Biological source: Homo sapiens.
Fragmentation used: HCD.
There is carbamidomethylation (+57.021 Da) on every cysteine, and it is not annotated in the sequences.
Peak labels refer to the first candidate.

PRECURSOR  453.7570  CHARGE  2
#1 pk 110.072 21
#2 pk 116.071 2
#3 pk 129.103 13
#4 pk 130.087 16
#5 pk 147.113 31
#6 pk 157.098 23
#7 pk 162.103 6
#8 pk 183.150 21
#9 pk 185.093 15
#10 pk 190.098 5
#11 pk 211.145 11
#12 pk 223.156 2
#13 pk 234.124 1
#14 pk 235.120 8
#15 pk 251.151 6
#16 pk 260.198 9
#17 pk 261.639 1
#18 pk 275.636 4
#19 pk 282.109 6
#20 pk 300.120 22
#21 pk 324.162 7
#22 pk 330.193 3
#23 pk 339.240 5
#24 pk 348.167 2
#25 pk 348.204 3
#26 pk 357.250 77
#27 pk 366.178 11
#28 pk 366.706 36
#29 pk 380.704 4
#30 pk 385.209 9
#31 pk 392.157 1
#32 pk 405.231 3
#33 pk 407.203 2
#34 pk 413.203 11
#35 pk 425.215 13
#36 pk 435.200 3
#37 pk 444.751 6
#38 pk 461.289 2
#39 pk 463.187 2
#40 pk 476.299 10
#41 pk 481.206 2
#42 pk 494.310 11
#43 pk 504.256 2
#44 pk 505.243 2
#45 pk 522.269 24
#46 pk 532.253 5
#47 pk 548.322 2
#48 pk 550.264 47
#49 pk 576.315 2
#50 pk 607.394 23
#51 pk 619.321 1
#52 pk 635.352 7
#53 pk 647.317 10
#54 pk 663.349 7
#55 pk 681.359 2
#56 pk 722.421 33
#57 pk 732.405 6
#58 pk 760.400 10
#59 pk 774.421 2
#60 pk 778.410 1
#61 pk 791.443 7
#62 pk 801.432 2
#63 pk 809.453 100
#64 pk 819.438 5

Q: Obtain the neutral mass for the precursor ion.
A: From (m/z − 1.00728) × 2 we get 905.499 Da.

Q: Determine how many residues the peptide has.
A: The peptide has 8 residues.

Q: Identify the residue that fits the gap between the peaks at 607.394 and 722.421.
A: For a gap of 115.027, the match is aspartate (D), with residue mass 115.027.

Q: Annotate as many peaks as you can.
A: 147.11: y1 +K | 260.20: y2 +I | 357.25: y3 +P | 494.31: y4 +H | 607.39: y5 +L | 722.42: y6 +D | 809.45: y7 +S | 405.23: y7^2+ | 185.09: b2 +PS | 300.12: b3 +D | 413.20: b4 +L | 550.26: b5 +H | 275.64: b5^2+ | 647.32: b6 +P | 324.16: b6^2+ | 760.40: b7 +I | 380.70: b7^2+ | 129.10: y1-18 | 130.09: y1-17 | 339.24: y3-18 | 476.30: y4-18 | 791.44: y7-18 | 282.11: b3-18 | 532.25: b5-18 | 157.10: a2 | 385.21: a4 | 522.27: a5 | 619.32: a6 | 732.41: a7 | 444.75: prec-18^2+ | 183.15: internal PI-28 | 211.15: internal PI | 223.16: internal LH-28 | 235.12: internal HP | 251.15: internal LH | 348.20: internal LHP | 366.18: internal DLH | 461.29: internal LHPI | 110.07: Imm-H

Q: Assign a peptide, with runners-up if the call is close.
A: PSDLHPIK 99%